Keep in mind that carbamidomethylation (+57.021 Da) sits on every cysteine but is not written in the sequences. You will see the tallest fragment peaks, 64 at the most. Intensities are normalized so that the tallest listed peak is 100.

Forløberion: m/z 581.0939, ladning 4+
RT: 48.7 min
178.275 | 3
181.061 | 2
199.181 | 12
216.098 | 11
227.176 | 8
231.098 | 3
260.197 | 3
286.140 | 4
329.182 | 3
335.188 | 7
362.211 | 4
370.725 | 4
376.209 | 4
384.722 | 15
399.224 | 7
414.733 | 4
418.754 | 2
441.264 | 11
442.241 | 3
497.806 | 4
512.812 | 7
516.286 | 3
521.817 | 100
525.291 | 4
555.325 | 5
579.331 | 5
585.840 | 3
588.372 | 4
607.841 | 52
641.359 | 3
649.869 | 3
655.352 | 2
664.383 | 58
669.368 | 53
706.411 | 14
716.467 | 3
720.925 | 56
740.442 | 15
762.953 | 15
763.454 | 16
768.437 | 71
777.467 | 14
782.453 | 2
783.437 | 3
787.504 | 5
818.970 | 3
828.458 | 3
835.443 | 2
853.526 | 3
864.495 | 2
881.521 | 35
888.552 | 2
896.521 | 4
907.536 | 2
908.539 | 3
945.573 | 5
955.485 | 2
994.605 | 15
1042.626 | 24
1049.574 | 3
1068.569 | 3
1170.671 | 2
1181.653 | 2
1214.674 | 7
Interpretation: LRGDINVLLLGDPGTAKSQLLK
Probability correct: 50%
Other contenders: IRGDINVLLLGDPGTAKSQILK (50%)
Precursor neutral mass: 2320.346 Da
Explained peaks, taking the likeliest candidate: [(199.181, "internal LL-CO"), (216.098, "internal SQ"), (227.176, "internal LL"), (260.197, "y2+"), (286.140, "internal GDI"), (329.182, "internal SQL"), (335.188, "b6++"), (376.209, "b7-NH3++"), (384.722, "b7++"), (399.224, "internal LLGD"), (441.264, "b8++"), (442.241, "b4+"), (497.806, "b9++"), (512.812, "y10-H2O++"), (521.817, "y10++"), (555.325, "b5+"), (579.331, "y11++"), (588.372, "y5+"), (607.841, "y12++"), (664.383, "y13++"), (669.368, "b6+"), (716.467, "y6+"), (720.925, "y14++"), (740.442, "a7+"), (768.437, "b7+"), (777.467, "y15++"), (787.504, "y7+"), (853.526, "a8+"), (864.495, "b8-NH3+"), (881.521, "b8+"), (888.552, "y8+"), (945.573, "y9+"), (994.605, "b9+"), (1042.626, "y10+"), (1214.674, "y12+")]

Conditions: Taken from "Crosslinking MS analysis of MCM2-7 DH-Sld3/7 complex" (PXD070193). Sample organism: Saccharomyces cerevisiae. BS3-crosslinked complex, glycerol gradient purified, acetone precipitated, reduced, alkylated, LysC/trypsin digested, C18 StageTip desalted, Superdex 30 SEC fractionated; nanoLC-MS/MS on Orbitrap Fusion Lumos. Conditions of this sample: run type: fraction series; material: purified MCM2-7 double hexamer-Sld3/Sld7 protein complex; treatment: BS3 crosslinking; dose: 5 mM BS3; extract: tryptic peptides, size exclusion enriched crosslinked peptides; fraction: SEC fraction 7. Digested with trypsin. The instrument was Orbitrap Fusion Lumos.